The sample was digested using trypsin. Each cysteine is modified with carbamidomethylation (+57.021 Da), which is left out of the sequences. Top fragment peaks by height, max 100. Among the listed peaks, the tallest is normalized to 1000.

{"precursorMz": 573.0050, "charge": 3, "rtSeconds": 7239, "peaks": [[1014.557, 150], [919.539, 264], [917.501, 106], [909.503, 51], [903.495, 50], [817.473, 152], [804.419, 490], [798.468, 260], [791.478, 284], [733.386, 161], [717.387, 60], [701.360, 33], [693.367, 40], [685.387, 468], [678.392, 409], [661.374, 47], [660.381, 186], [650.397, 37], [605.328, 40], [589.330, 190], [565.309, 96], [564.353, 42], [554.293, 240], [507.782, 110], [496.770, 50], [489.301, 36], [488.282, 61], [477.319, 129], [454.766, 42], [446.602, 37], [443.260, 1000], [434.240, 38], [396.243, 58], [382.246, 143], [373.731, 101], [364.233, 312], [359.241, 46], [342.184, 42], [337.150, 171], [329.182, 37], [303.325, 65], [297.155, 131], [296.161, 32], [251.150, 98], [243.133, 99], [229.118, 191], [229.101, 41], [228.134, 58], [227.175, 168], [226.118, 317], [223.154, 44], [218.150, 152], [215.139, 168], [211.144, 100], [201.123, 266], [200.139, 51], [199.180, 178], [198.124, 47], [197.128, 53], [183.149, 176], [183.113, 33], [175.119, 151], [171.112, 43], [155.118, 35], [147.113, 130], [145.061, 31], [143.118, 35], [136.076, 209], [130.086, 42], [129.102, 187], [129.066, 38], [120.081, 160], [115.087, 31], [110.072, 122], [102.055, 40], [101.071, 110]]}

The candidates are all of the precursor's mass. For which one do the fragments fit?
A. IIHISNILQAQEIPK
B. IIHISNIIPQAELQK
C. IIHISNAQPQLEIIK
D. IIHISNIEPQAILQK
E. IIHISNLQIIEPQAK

Which one? E, IIHISNLQIIEPQAK.

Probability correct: 99%
Annotated peaks: 147.113 y1 | 218.150 y2 | 443.260 y4 | 685.387 y6 | 798.468 y7 | 227.175 b2 | 364.233 b3 | 477.319 b4 | 564.353 b5 | 678.392 b6 | 791.478 b7 | 396.243 b7²⁺ | 919.539 b8 | 129.102 y1-H2O | 130.086 y1-NH3 | 200.139 y2-H2O | 201.123 y2-NH3 | 329.182 y3-NH3 | 554.293 y5-H2O | 909.503 y8-NH3 | 454.766 y8-H2O²⁺ | 660.381 b6-H2O | 661.374 b6-NH3 | 199.180 a2 | 650.397 a6 | 198.124 PQ-CO internal | 215.139 IE-CO internal | 223.154 IH-CO internal | 226.118 PQ internal | 228.134 NL internal | 243.133 IE internal | 251.150 IH internal | 297.155 PQA internal | 101.071 Imm-Q | 102.055 Imm-E | 110.072 Imm-H